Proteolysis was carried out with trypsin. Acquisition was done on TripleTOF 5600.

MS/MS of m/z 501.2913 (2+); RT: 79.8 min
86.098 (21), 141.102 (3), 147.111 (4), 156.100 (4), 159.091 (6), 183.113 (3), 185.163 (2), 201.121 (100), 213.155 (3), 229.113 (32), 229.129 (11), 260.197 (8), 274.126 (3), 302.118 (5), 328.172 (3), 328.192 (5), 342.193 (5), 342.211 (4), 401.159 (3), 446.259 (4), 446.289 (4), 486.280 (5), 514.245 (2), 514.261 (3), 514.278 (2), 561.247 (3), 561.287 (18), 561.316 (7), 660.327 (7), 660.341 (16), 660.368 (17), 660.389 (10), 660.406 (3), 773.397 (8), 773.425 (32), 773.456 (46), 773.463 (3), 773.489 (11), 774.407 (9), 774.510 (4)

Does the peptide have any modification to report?
No.

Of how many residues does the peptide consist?
8 residues long.

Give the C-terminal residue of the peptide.
Lysine, i.e. K.

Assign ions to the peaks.
mz,ion
147.111,y1+ +K
260.197,y2+ +L
446.289,y3+ +W
561.316,y4+ +D
660.368,y5+ +V
773.456,y6+ +L
229.113,b2+ +DI
342.211,b3+ +L
201.121,a2+
185.163,LV-CO internal
213.155,LV internal
302.118,DW internal
328.192,LVD internal
514.261,LVDW internal
86.098,L/I immonium
159.091,W immonium

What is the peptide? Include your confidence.
DILVDWLK (prob. 0.99)